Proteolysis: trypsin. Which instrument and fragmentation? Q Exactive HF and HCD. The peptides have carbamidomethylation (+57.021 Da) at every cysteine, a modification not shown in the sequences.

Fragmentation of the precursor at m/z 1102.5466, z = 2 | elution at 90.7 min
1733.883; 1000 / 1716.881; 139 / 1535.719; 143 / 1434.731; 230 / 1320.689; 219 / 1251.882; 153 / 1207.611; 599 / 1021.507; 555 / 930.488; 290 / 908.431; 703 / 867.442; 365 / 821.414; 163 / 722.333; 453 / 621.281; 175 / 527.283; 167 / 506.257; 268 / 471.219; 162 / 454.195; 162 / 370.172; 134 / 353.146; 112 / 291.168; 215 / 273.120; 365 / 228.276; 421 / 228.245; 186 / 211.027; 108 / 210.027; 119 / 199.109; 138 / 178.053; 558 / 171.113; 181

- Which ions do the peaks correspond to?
  291.168 is y3 +SGK, 506.257 is y5 +SQ, 621.281 is y6 +D, 722.333 is y7 +T, 821.414 is y8 +V, 908.431 is y9 +S, 1021.507 is y10 +L, 1207.611 is y11 +W, 1320.689 is y12 +L, 1434.731 is y13 +N, 1733.883 is y16 +PTT, 867.442 is y16 2+, 273.120 is b3 +TGN, 370.172 is b4 +P, 471.219 is b5 +T, 353.146 is b4-NH3, 454.195 is b5-NH3, 171.113 is internal PT-CO, 199.109 is internal PT, 527.283 is internal PTTNL

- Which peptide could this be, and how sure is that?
  TGNPTPTTNLWLSVTDSQSGK
Certainty: confident

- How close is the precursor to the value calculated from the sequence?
  The theoretical m/z is 1102.5451, which gives an error of +1.3 ppm.

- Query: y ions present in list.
  y3, y5, y6, y7, y8, y9, y10, y11, y12, y13 and y16.